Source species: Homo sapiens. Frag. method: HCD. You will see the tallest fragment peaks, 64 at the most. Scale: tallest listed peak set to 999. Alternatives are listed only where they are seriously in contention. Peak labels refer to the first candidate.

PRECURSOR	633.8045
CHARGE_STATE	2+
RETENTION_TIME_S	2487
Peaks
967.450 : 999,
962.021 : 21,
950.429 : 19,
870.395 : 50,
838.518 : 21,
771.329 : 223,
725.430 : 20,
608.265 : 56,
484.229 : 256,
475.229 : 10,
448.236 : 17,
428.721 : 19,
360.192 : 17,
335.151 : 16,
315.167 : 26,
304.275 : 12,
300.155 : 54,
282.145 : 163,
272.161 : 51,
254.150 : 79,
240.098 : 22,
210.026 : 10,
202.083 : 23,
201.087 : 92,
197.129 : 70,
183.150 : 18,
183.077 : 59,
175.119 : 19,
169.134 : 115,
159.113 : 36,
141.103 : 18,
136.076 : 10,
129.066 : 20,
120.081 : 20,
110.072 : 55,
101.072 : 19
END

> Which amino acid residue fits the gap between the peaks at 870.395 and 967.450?
The interval measures 97.055 and matches proline (P), residue mass 97.053.

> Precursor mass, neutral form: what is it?
1265.594 Da, from (m/z − 1.00728) × 2.

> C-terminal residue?
R, arginine.

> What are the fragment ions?
136.076,Imm-Y
169.134,int. VP-CO
175.119,y1
183.077,b2-H2O
197.129,int. VP
201.087,b2
272.161,a3
282.145,b3-H2O
300.155,b3
335.151,y2
360.192,int. PVY
448.236,y3
484.229,y7^2+
608.265,y4
771.329,y5
870.395,y6
950.429,y7-NH3
967.450,y7

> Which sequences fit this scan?
(ac)-ASVPVYC(cam)LC(cam)R (firm)